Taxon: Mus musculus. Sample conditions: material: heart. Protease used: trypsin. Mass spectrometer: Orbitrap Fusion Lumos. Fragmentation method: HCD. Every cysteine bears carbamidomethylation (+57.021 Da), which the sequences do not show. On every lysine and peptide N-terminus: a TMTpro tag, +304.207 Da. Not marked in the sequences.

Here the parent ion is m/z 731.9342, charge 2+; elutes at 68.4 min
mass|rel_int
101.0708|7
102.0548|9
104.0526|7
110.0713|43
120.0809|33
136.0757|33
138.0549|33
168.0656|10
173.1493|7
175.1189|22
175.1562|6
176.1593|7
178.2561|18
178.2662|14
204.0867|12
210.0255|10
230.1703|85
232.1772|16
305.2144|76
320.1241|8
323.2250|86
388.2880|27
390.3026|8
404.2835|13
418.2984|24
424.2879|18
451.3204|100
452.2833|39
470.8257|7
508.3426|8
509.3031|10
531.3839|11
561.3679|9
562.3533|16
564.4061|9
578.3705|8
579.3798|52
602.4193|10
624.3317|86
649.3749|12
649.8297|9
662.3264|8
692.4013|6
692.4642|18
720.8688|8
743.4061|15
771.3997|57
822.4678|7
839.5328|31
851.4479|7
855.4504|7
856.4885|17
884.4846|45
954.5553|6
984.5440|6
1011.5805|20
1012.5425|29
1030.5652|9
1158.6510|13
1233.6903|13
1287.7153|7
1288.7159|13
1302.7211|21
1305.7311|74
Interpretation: FGDFIQK
Assignment confidence: 99%
Modifications: only the fixed ones
Molecular formula: C57[13C]14H109N11[15N]4O17
Calculated monoisotopic mass: 1461.8477 Da
Backbone bonds with an ion: 6 of 6
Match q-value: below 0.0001
Protein match: Mitochondrial 10-formyltetrahydrofolate dehydrogenase (Aldh1l2, Q8K009)
Position in protein: 405-411
Neutral mass: 1461.854 Da
Stretches of unproven order: none
Fragment annotation: 451.32 is y1 +K; 579.38 is y2 +Q; 692.46 is y3 +I; 839.53 is y4 +F; 954.56 is y5 +D; 1011.58 is y6 +G; 452.28 is b1 +F; 509.30 is b2 +G; 624.33 is b3 +D; 771.40 is b4 +F; 884.48 is b5 +I; 1012.54 is b6 +Q; 561.37 is y2-H2O; 562.35 is y2-NH3; 424.29 is a1; 743.41 is a4; 856.49 is a5; 984.54 is a6; 320.12 is internal GDF; 101.07 is immonium Q; 120.08 is immonium F; 305.21 is intact tag